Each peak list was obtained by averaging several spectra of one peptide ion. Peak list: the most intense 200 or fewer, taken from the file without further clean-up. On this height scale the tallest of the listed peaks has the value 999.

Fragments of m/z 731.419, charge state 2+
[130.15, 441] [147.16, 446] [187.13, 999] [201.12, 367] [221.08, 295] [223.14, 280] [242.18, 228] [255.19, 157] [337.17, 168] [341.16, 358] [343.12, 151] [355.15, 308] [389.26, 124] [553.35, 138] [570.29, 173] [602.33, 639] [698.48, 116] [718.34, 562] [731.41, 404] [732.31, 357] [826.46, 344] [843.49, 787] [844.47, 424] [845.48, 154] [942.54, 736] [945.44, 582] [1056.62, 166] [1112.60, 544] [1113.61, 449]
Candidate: VSYGLVQILVENK (0.99)
Mods: none
Order taken from the database: V1-S2, G4-L5, Q7-I8, L9-N12
Labelled peaks: y1 = 147.16, b2 = 187.13, b4-H2O = 389.26, y5 = 602.33, y6-NH3 = 698.48, y7-NH3 = 826.46, y7 = 843.49, y7 M+1 = 844.47, y8 = 942.54, y10 = 1112.60, y10 M+1 = 1113.61

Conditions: Species of origin: Zea mays. MS2 fragmentation method: HCD. Fragment m/z values are accurate only to about 0.5.